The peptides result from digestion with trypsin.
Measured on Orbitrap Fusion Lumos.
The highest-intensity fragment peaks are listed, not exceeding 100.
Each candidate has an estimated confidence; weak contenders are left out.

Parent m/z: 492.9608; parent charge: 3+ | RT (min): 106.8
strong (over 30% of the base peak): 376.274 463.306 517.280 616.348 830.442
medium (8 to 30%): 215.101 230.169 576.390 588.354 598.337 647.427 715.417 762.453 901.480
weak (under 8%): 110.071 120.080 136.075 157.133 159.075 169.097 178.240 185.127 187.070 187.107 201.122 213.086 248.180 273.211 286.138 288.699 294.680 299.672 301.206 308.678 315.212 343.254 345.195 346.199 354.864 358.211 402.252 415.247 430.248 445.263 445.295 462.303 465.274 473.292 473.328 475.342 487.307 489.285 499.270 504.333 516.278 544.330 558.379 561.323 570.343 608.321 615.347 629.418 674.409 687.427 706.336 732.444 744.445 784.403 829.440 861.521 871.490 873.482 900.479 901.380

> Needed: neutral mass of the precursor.
Mass (neutral) 1475.861 Da, computed as (m/z − 1.00728) × 3.

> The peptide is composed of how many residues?
Length: 10 residues.

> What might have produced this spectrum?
{"(+229.16)-AESVVDALSK(+229.16)": "very strong"}

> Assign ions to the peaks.
157.133 AL-CO internal
159.075 DA-CO internal
169.097 SV-H2O internal
185.127 AL internal
187.070 DA internal
187.107 SV internal
201.122 LS internal
215.101 VD internal
230.169 whole tag
273.211 a1
286.138 VDA internal
288.699 y3²⁺
301.206 b1
315.212 y4-H2O²⁺
376.274 y1
402.252 a2
430.248 b2
445.295 y2-H2O
463.306 y2
489.285 a3
499.270 b3-H2O
517.280 b3
558.379 y3-H2O
576.390 y3
588.354 a4
598.337 b4-H2O
616.348 b4
629.418 y4-H2O
647.427 y4
715.417 b5
744.445 y5-H2O
762.453 y5
830.442 b6
861.521 y6
873.482 a7
901.480 b7

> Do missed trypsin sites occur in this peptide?
No site was missed.